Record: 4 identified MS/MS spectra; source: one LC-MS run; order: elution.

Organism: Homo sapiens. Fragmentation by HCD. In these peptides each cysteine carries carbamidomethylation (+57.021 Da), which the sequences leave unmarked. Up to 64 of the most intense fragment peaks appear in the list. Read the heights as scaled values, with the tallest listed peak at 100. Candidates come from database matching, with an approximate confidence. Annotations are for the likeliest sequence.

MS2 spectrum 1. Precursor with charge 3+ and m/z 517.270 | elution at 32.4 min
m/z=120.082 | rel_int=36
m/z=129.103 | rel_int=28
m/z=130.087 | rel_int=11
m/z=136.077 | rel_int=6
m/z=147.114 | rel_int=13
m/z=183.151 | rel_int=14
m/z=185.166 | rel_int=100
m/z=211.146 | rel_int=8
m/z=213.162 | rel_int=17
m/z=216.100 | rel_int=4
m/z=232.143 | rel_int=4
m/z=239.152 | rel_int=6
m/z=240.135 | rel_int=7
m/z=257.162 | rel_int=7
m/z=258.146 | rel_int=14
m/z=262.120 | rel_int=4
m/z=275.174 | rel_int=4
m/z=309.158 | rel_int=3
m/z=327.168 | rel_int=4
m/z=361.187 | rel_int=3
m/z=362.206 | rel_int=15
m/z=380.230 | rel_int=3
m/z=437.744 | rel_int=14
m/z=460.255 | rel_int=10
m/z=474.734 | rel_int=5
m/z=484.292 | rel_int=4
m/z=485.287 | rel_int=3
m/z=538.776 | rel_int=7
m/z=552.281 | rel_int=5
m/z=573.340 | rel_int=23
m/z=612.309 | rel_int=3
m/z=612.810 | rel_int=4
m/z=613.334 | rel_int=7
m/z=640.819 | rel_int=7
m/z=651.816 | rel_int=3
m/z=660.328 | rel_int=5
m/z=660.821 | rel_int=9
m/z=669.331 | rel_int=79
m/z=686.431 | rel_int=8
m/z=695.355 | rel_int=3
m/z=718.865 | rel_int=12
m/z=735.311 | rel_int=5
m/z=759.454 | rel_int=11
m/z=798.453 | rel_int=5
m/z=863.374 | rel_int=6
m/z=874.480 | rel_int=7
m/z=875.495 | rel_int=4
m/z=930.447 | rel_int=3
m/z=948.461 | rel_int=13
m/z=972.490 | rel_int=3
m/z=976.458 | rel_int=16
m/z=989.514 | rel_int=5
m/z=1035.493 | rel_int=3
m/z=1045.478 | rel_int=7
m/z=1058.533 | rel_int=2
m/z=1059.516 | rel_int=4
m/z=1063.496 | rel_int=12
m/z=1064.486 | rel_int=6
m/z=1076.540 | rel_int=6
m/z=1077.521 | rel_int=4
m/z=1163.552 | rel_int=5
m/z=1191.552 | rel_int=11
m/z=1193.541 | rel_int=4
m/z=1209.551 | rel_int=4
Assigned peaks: 147.114 is y1+ +K; 275.174 is y2+ +Q; 362.206 is y3+ +S; 759.454 is y6+ +RQL; 380.230 is y6++; 874.480 is y7+ +D; 437.744 is y7++; 989.514 is y8+ +D; 1076.540 is y9+ +S; 538.776 is y9++; 612.309 is y10++ +F; 640.819 is y11++ +G; 669.331 is y12++ +G; 718.865 is y13++ +V; 213.162 is b2+ +LV; 129.103 is y1-H2O+; 130.087 is y1-NH3+; 257.162 is y2-H2O+; 258.146 is y2-NH3+; 972.490 is y8-NH3+; 1058.533 is y9-H2O+; 1059.516 is y9-NH3+; 660.328 is y12-H2O++; 660.821 is y12-NH3++; 930.447 is b9-NH3+; 185.166 is a2+; 216.100 is SQ internal; 262.120 is GGF internal; 361.187 is VGGF internal; 485.287 is RQLS internal; 120.082 is imm. F; 612.810 is y10++ isotope
Likeliest peptide: LVGGFSDDRQLSQK
P(correct): 0.90
Other contenders: nothing close
Calculated monoisotopic mass: 1548.7896 Da
Intensity explained: 66%
From protein: Protein N-terminal asparagine amidohydrolase (NTAN1, Q96AB6)
Location: 125-138
Order not fixed by the main ion series: R9-L11

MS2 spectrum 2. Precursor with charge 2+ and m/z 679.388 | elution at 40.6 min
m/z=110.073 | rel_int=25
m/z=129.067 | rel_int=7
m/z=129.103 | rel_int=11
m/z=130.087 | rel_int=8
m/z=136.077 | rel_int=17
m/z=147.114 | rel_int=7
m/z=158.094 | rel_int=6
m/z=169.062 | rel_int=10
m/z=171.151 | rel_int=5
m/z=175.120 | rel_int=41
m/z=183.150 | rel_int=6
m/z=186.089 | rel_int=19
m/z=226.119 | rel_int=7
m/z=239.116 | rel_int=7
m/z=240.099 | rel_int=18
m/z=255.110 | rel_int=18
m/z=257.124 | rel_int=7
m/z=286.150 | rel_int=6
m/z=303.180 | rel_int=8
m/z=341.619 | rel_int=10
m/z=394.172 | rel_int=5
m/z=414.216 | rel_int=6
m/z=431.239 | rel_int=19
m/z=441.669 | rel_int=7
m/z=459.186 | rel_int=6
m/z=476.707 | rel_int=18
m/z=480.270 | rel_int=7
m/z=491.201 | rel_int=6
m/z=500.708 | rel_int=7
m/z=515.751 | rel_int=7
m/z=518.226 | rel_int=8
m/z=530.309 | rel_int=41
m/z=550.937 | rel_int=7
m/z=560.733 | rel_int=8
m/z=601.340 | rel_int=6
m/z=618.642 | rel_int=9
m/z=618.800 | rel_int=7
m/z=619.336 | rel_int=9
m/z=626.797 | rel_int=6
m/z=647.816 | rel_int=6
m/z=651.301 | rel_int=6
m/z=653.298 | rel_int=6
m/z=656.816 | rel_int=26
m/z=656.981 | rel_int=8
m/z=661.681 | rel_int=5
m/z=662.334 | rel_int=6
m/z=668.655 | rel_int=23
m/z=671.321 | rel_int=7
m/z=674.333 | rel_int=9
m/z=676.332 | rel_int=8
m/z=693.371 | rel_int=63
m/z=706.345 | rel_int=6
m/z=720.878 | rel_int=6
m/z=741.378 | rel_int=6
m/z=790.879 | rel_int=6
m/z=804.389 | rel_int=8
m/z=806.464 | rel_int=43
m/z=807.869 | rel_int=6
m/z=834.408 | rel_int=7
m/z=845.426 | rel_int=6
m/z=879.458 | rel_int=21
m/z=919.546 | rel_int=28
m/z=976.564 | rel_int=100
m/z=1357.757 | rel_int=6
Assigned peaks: 175.120 is y1+ +R; 303.180 is y2+ +Q; 431.239 is y3+ +Q; 530.309 is y4+ +V; 693.371 is y5+ +Y; 806.464 is y6+ +L; 919.546 is y7+ +L; 976.564 is y8+ +G; 601.340 is y10++ +PQ; 158.094 is y1-NH3+; 286.150 is y2-NH3+; 414.216 is y3-NH3+; 480.270 is y8-NH3++; 129.103 is a2+; 186.089 is QG internal; 226.119 is PQ internal; 257.124 is QQ internal; 136.077 is imm. Y
Likeliest peptide: VGPQGLLYVQQR
P(correct): 0.99
Other contenders: nothing close
Calculated monoisotopic mass: 1356.7514 Da
Intensity explained: 51%
From protein: Protein N-terminal asparagine amidohydrolase (NTAN1, Q96AB6)
Location: 41-52
Order not fixed by the main ion series: V1-G2, P3-Q4

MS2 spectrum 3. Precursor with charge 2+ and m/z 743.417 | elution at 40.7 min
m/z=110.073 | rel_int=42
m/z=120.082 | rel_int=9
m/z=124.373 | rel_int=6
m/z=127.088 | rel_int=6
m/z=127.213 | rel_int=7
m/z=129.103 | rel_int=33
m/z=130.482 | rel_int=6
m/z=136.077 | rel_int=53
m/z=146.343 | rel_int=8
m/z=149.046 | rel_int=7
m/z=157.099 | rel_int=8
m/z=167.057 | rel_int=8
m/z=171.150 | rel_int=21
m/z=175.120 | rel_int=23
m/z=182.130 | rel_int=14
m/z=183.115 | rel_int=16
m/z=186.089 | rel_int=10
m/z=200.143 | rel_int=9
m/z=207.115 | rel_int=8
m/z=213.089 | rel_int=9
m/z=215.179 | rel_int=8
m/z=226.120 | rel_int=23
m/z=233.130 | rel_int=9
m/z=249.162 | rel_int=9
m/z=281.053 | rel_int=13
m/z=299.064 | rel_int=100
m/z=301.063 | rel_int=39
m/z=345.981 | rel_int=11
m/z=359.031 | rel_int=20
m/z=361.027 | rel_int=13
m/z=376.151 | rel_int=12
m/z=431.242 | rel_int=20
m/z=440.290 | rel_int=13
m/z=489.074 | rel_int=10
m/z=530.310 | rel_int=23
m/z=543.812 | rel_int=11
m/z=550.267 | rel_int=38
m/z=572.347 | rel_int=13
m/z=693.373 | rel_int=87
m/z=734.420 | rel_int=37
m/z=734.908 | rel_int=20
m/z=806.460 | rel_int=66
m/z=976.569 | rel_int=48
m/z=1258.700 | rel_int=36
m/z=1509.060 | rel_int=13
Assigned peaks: 175.120 is y1+ +R; 431.242 is y3+ +QQ; 530.310 is y4+ +V; 693.373 is y5+ +Y; 806.460 is y6+ +L; 976.569 is y8+ +GL; 1258.700 is y11+ +GPQ; 550.267 is b6-NH3+; 200.143 is a2+; 734.420 is p-H2O++; 734.908 is p-NH3++; 129.103 is VG-CO internal; 157.099 is VG internal; 186.089 is QG internal; 226.120 is PQ internal; 136.077 is imm. Y
Likeliest peptide: QVGPQGLLYVQQR
P(correct): 0.99
Other contenders: nothing close
Calculated monoisotopic mass: 1484.8100 Da
Intensity explained: 54%
From protein: Protein N-terminal asparagine amidohydrolase (NTAN1, Q96AB6)
Location: 40-52
Order not fixed by the main ion series: Q1-V2, G3-Q5, G6-L7

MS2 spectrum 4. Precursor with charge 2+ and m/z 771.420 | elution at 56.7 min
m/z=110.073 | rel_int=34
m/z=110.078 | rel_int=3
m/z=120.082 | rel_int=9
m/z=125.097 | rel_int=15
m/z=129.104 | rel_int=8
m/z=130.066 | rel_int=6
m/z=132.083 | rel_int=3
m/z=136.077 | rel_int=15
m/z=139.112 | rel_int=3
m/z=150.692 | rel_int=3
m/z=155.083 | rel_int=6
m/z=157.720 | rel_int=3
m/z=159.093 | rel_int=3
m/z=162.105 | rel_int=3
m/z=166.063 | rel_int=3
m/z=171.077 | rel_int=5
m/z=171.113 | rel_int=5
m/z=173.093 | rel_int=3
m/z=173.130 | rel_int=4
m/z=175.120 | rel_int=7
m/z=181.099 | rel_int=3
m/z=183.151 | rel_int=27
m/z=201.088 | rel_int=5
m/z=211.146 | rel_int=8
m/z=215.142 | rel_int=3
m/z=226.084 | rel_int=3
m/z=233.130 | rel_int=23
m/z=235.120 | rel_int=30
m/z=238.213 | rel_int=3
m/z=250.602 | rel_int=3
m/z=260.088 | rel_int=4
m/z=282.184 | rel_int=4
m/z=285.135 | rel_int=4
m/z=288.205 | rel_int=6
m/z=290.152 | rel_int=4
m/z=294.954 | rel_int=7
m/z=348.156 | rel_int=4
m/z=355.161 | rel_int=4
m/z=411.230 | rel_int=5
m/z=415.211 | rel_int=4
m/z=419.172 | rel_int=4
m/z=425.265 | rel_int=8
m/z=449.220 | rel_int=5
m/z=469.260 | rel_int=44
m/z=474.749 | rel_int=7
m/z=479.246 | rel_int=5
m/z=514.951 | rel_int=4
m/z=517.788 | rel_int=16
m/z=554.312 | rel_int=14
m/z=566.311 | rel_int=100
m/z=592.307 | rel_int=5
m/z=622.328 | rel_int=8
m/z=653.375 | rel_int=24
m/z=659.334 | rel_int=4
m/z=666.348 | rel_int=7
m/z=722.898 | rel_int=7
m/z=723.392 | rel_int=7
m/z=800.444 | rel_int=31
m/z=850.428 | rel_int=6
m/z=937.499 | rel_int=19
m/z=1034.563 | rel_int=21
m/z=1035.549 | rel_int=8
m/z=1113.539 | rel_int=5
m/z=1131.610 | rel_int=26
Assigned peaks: 175.120 is y1+ +R; 288.205 is y2+ +I; 425.265 is y3+ +H; 554.312 is y4+ +E; 653.375 is y5+ +V; 800.444 is y6+ +F; 937.499 is y7+ +H; 469.260 is y7++; 1034.563 is y8+ +P; 517.788 is y8++; 1131.610 is y9+ +P; 566.311 is y9++; 666.348 is y11++ +AE; 722.898 is y12++ +L; 211.146 is b2+ +PL; 282.184 is b3+ +A; 411.230 is b4+ +E; 622.328 is y10-NH3++; 183.151 is a2+; 173.093 is AE-CO internal; 201.088 is AE internal; 235.120 is PH internal; 285.135 is HF internal; 479.246 is PPHF internal; 110.073 is imm. H; 120.082 is imm. F
Likeliest peptide: PLAEPPHFVEHIR
P(correct): 0.99
Other contenders: nothing close
Calculated monoisotopic mass: 1540.8150 Da
Intensity explained: 70%
From protein: Protein N-terminal asparagine amidohydrolase (NTAN1, Q96AB6)
Location: 257-269
Order not fixed by the main ion series: none